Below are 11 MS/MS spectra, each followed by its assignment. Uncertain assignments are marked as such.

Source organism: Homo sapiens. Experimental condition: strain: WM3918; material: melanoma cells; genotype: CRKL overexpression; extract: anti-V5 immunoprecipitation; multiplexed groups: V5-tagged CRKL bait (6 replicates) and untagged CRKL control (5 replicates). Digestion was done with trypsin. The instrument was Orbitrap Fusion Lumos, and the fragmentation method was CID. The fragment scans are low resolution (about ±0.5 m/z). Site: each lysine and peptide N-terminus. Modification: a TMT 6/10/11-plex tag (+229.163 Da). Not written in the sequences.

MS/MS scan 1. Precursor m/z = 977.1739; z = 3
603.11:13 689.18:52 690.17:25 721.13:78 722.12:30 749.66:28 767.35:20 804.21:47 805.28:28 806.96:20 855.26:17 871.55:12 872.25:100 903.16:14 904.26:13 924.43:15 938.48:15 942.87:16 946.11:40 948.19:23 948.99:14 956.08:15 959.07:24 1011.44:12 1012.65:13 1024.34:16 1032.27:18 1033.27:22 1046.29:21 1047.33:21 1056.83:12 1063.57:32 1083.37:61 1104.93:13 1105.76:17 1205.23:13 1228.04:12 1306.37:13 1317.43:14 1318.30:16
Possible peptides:
1. DNYVPEVSALDQE[Dehydrated]IIEVDPDTK, 0.15
2. DNYVPEVSALD[Dehydrated]QEIIEVDPDTK, 0.15
3. other, 0.70
Measured neutral mass: 2928.500 Da
Explained peaks, taking the likeliest candidate:
603.11 13 ?
689.18 52 y4
690.17 25 y4 iso1
721.13 78 b4
722.12 30 b4 iso1
749.66 28 y11^2
767.35 20 ?
804.21 47 y5
805.28 28 y5 iso1
806.96 20 y12^2
855.26 17 ?
871.55 12 ?
872.25 100 ?
903.16 14 y6
904.26 13 ?
924.43 15 ?
938.48 15 ?
942.87 16 y15^2
946.11 40 ?
948.19 23 ?
948.99 14 ?
956.08 15 ?
959.07 24 ?
1011.44 12 ?
1012.65 13 ?
1024.34 16 ?
1032.27 18 y7
1033.27 22 ?
1046.29 21 b7
1047.33 21 ?
1056.83 12 y17^2
1063.57 32 b17^2
1083.37 61 ?
1104.93 13 y18^2
1105.76 17 ?
1205.23 13 ?
1228.04 12 ?
1306.37 13 ?
1317.43 14 b10
1318.30 16 ?

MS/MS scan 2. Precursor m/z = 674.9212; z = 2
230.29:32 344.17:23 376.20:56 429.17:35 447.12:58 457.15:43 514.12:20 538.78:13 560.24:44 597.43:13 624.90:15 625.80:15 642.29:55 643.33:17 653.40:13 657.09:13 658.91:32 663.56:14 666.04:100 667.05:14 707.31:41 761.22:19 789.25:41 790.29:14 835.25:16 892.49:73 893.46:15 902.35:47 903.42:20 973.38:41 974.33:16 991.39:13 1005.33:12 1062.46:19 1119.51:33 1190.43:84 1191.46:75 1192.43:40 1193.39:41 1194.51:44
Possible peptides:
1. GGIGQFLAK, 0.99
Species: Homo sapiens; Measured neutral mass: 1347.828 Da
Explained peaks:
230.29 32 ?
344.17 23 b2
376.20 56 y1
429.17 35 a3
447.12 58 y2
457.15 43 b3
514.12 20 b4
538.78 13 ?
560.24 44 y3
597.43 13 ?
624.90 15 ?
625.80 15 ?
642.29 55 b5
643.33 17 b5 iso1
653.40 13 ?
657.09 13 ?
658.91 32 ?
663.56 14 ?
666.04 100 precursor-H2O^2
667.05 14 ?
707.31 41 y4
761.22 19 ?
789.25 41 b6
790.29 14 b6 iso1
835.25 16 y5
892.49 73 y6
893.46 15 y6 iso1
902.35 47 b7
903.42 20 b7 iso1
973.38 41 b8
974.33 16 b8 iso1
991.39 13 ?
1005.33 12 ?
1062.46 19 y8
1119.51 33 ?
1190.43 84 ?
1191.46 75 ?
1192.43 40 ?
1193.39 41 ?
1194.51 44 ?

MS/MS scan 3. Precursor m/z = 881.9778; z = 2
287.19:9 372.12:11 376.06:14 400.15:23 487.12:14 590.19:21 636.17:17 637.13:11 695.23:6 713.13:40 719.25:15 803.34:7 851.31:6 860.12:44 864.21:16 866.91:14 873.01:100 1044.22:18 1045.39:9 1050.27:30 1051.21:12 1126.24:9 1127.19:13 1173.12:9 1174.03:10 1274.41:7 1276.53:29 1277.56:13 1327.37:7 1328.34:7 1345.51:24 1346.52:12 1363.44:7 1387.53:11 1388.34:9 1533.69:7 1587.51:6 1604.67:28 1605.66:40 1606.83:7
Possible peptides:
1. GLSE[Dehydrated]DTTEETLK, 0.45
2. GLSED[Dehydrated]TTEETLK, 0.40
3. other, 0.15
Species: Homo sapiens; Measured neutral mass: 1761.941 Da
Explained peaks, taking the likeliest candidate:
287.19 9 b1
372.12 11 a2
376.06 14 y1
400.15 23 b2
487.12 14 b3
590.19 21 y3
636.17 17 ?
637.13 11 ?
695.23 6 b5-H2O
713.13 40 b5
719.25 15 y4
803.34 7 ?
851.31 6 ?
860.12 44 ?
864.21 16 ?
866.91 14 ?
873.01 100 precursor-H2O^2
1044.22 18 b8
1045.39 9 b8 iso1
1050.27 30 y7
1051.21 12 y7 iso1
1126.24 9 ?
1127.19 13 ?
1173.12 9 b9
1174.03 10 ?
1274.41 7 b10
1276.53 29 y9
1277.56 13 y9 iso1
1327.37 7 ?
1328.34 7 ?
1345.51 24 y10-H2O
1346.52 12 y10-H2O iso1
1363.44 7 y10
1387.53 11 b11
1388.34 9 b11 iso1
1533.69 7 ?
1587.51 6 ?
1604.67 28 ?
1605.66 40 ?
1606.83 7 ?

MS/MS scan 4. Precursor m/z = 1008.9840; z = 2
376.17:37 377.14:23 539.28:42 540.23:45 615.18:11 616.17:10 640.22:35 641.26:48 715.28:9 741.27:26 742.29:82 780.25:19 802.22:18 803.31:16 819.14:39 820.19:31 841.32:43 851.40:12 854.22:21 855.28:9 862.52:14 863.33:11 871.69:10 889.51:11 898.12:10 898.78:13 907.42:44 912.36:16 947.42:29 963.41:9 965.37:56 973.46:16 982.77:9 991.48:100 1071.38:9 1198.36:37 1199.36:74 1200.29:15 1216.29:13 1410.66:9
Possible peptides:
1. IGEWSGPNQPNSSTGAW, 0.75
2. other, 0.25
Measured neutral mass: 2015.953 Da
Explained peaks:
376.17 37 ?
377.14 23 ?
539.28 42 ?
540.23 45 ?
615.18 11 ?
616.17 10 ?
640.22 35 ?
641.26 48 ?
715.28 9 b4
741.27 26 ?
742.29 82 ?
780.25 19 ?
802.22 18 b5
803.31 16 ?
819.14 39 y8
820.19 31 ?
841.32 43 b6-H2O
851.40 12 ?
854.22 21 ?
855.28 9 ?
862.52 14 ?
863.33 11 ?
871.69 10 ?
889.51 11 ?
898.12 10 ?
898.78 13 ?
907.42 44 ?
912.36 16 ?
947.42 29 y9
963.41 9 ?
965.37 56 ?
973.46 16 ?
982.77 9 ?
991.48 100 ?
1071.38 9 ?
1198.36 37 b9
1199.36 74 ?
1200.29 15 ?
1216.29 13 ?
1410.66 9 ?

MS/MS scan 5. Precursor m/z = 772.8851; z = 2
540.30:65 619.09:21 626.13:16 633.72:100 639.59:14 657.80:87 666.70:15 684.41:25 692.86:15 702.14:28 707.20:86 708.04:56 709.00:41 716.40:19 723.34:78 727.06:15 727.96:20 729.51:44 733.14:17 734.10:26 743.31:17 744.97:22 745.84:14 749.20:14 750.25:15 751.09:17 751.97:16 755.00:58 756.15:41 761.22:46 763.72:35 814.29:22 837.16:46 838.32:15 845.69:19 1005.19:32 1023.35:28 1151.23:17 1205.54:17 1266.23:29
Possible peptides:
1. FYPAEWQDFL, 0.99
Species: Homo sapiens; Measured neutral mass: 1543.756 Da
Explained peaks:
540.30 65 b2
619.09 21 b3-H2O
626.13 16 ?
633.72 100 ?
639.59 14 ?
657.80 87 ?
666.70 15 ?
684.41 25 ?
692.86 15 ?
702.14 28 ?
707.20 86 ?
708.04 56 ?
709.00 41 ?
716.40 19 ?
723.34 78 ?
727.06 15 ?
727.96 20 ?
729.51 44 ?
733.14 17 ?
734.10 26 ?
743.31 17 ?
744.97 22 ?
745.84 14 ?
749.20 14 ?
750.25 15 ?
751.09 17 ?
751.97 16 ?
755.00 58 ?
756.15 41 ?
761.22 46 ?
763.72 35 precursor-H2O^2
814.29 22 ?
837.16 46 y6
838.32 15 y6 iso1
845.69 19 ?
1005.19 32 y8
1023.35 28 b6
1151.23 17 b7
1205.54 17 ?
1266.23 29 b8

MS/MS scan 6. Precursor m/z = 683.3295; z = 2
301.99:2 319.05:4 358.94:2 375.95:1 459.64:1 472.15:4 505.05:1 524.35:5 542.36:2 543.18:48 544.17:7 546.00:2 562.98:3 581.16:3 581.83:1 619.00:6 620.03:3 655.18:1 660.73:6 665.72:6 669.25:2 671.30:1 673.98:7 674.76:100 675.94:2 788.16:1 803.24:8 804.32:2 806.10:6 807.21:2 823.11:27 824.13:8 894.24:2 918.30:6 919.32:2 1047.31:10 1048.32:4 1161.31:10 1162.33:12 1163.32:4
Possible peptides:
1. ELAPYDENW, 0.99
Species: Homo sapiens; Measured neutral mass: 1364.644 Da
Explained peaks:
301.99 2 ?
319.05 4 y2
358.94 2 ?
375.95 1 ?
459.64 1 ?
472.15 4 b2
505.05 1 ?
524.35 5 ?
542.36 2 ?
543.18 48 b3
544.17 7 b3 iso1
546.00 2 ?
562.98 3 y4
581.16 3 ?
581.83 1 ?
619.00 6 ?
620.03 3 ?
655.18 1 ?
660.73 6 ?
665.72 6 ?
669.25 2 ?
671.30 1 ?
673.98 7 ?
674.76 100 ?
675.94 2 ?
788.16 1 ?
803.24 8 b5
804.32 2 b5 iso1
806.10 6 y6-NH3
807.21 2 y6-NH3 iso1
823.11 27 y6
824.13 8 y6 iso1
894.24 2 y7
918.30 6 b6
919.32 2 b6 iso1
1047.31 10 b7
1048.32 4 b7 iso1
1161.31 10 b8
1162.33 12 ?
1163.32 4 ?

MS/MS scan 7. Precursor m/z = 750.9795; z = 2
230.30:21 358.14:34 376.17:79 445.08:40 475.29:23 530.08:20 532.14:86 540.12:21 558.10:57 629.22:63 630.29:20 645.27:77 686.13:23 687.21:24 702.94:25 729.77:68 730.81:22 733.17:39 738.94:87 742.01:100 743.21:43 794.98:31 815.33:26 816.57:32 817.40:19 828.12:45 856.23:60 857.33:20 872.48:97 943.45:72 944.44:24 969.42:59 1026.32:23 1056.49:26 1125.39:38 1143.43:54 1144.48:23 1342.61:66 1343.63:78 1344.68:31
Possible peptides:
1. QSLAGGIIGVK, 0.99
Species: Homo sapiens; Measured neutral mass: 1499.944 Da
Explained peaks:
230.30 21 ?
358.14 34 b1
376.17 79 y1
445.08 40 b2
475.29 23 y2
530.08 20 a3
532.14 86 y3
540.12 21 b3-H2O
558.10 57 b3
629.22 63 b4
630.29 20 b4 iso1
645.27 77 y4
686.13 23 b5
687.21 24 ?
702.94 25 ?
729.77 68 ?
730.81 22 ?
733.17 39 ?
738.94 87 ?
742.01 100 precursor-H2O^2
743.21 43 ?
794.98 31 ?
815.33 26 y6
816.57 32 ?
817.40 19 ?
828.12 45 ?
856.23 60 b7
857.33 20 b7 iso1
872.48 97 y7
943.45 72 y8
944.44 24 y8 iso1
969.42 59 b8
1026.32 23 b9
1056.49 26 y9
1125.39 38 b10
1143.43 54 y10
1144.48 23 y10 iso1
1342.61 66 ?
1343.63 78 ?
1344.68 31 ?

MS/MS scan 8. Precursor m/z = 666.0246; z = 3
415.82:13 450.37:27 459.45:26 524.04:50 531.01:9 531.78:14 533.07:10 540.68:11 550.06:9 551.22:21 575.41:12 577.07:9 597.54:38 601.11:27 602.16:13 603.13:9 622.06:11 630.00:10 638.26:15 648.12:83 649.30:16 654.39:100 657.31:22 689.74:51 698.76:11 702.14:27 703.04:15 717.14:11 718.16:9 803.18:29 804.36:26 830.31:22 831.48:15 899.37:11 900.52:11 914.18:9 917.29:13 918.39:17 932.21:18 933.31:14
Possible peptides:
1. LFIGGLSFETTDE[Dehydrated]SLR, 0.30
2. LFIGGLSFETTD[Dehydrated]ESLR, 0.30
3. LFIGGLSFETTDES[Dehydrated]LR, 0.15
4. LFIGGLSFETT[Dehydrated]DESLR, 0.10
5. other, 0.15
Measured neutral mass: 1995.052 Da
Explained peaks, taking the likeliest candidate:
415.82 13 ?
450.37 27 ?
459.45 26 ?
524.04 50 ?
531.01 9 ?
531.78 14 ?
533.07 10 ?
540.68 11 ?
550.06 9 ?
551.22 21 ?
575.41 12 ?
577.07 9 ?
597.54 38 b9^2
601.11 27 y5
602.16 13 y5 iso1
603.13 9 ?
622.06 11 ?
630.00 10 ?
638.26 15 ?
648.12 83 b10^2
649.30 16 ?
654.39 100 ?
657.31 22 ?
689.74 51 ?
698.76 11 ?
702.14 27 y6
703.04 15 y6 iso1
717.14 11 ?
718.16 9 ?
803.18 29 y7
804.36 26 ?
830.31 22 b6
831.48 15 b6 iso1
899.37 11 b7-H2O
900.52 11 ?
914.18 9 ?
917.29 13 b7
918.39 17 ?
932.21 18 y8
933.31 14 ?

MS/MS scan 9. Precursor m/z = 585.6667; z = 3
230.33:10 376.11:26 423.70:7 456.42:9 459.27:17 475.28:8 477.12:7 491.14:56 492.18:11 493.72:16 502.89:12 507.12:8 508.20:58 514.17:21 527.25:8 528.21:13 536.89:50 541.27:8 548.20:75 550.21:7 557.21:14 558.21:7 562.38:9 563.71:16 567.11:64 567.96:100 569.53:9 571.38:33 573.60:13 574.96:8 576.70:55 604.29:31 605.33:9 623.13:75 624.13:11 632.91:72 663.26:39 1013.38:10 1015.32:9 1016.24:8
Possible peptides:
1. LNNQFASFIDK, 0.80
2. other, 0.20
Measured neutral mass: 1753.978 Da
Explained peaks:
230.33 10 ?
376.11 26 y1
423.70 7 b5^2
456.42 9 ?
459.27 17 b6^2
475.28 8 ?
477.12 7 ?
491.14 56 y2
492.18 11 y2 iso1
493.72 16 b7-H2O^2
502.89 12 b7^2
507.12 8 ?
508.20 58 ?
514.17 21 ?
527.25 8 ?
528.21 13 ?
536.89 50 ?
541.27 8 ?
548.20 75 ?
550.21 7 ?
557.21 14 ?
558.21 7 ?
562.38 9 ?
563.71 16 ?
567.11 64 b8-H2O^2
567.96 100 ?
569.53 9 ?
571.38 33 b3
573.60 13 ?
574.96 8 ?
576.70 55 b8^2
604.29 31 y3
605.33 9 y3 iso1
623.13 75 ?
624.13 11 ?
632.91 72 b9^2
663.26 39 ?
1013.38 10 ?
1015.32 9 ?
1016.24 8 ?

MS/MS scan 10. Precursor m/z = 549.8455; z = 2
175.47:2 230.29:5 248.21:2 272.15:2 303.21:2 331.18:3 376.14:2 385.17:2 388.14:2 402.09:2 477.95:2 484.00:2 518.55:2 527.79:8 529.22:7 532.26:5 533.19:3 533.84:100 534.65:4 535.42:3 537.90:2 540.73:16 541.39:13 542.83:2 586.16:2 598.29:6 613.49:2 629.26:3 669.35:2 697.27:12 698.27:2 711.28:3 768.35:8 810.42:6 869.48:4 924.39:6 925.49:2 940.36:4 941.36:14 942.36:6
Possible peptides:
1. TGPLVLNR, 0.99
Species: Homo sapiens; Measured neutral mass: 1097.676 Da
Explained peaks:
175.47 2 ?
230.29 5 ?
248.21 2 ?
272.15 2 ?
303.21 2 ?
331.18 3 b1
376.14 2 ?
385.17 2 ?
388.14 2 ?
402.09 2 ?
477.95 2 ?
484.00 2 ?
518.55 2 ?
527.79 8 ?
529.22 7 ?
532.26 5 ?
533.19 3 ?
533.84 100 ?
534.65 4 ?
535.42 3 ?
537.90 2 ?
540.73 16 precursor-H2O^2
541.39 13 ?
542.83 2 ?
586.16 2 ?
598.29 6 b4
613.49 2 ?
629.26 3 ?
669.35 2 ?
697.27 12 b5
698.27 2 b5 iso1
711.28 3 y6
768.35 8 y7
810.42 6 b6
869.48 4 ?
924.39 6 b7
925.49 2 b7 iso1
940.36 4 ?
941.36 14 ?
942.36 6 ?

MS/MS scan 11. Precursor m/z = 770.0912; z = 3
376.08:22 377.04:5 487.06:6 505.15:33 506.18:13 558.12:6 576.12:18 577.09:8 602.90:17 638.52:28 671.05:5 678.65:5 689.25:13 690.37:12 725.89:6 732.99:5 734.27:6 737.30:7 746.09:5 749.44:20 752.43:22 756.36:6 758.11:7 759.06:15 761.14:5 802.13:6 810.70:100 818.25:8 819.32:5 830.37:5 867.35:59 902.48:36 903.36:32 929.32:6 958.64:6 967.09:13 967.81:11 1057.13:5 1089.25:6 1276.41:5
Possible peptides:
1. ITGE[Dehydrated]AFVQFASQELAEK, 0.50
2. IT[Dehydrated]GEAFVQFASQELAEK, 0.35
3. other, 0.15
Species: Homo sapiens; Measured neutral mass: 2307.252 Da
Explained peaks, taking the likeliest candidate:
376.08 22 y1
377.04 5 y1 iso1
487.06 6 y2-H2O
505.15 33 y2
506.18 13 y2 iso1
558.12 6 y3-H2O
576.12 18 y3
577.09 8 y3 iso1
602.90 17 b9^2
638.52 28 b10^2
671.05 5 ?
678.65 5 ?
689.25 13 y4
690.37 12 ?
725.89 6 ?
732.99 5 ?
734.27 6 ?
737.30 7 ?
746.09 5 ?
749.44 20 ?
752.43 22 ?
756.36 6 ?
758.11 7 ?
759.06 15 ?
761.14 5 ?
802.13 6 ?
810.70 100 b13^2
818.25 8 y5
819.32 5 y5 iso1
830.37 5 b6
867.35 59 b14^2
902.48 36 b15^2
903.36 32 ?
929.32 6 ?
958.64 6 ?
967.09 13 b16^2
967.81 11 ?
1057.13 5 ?
1089.25 6 ?
1276.41 5 ?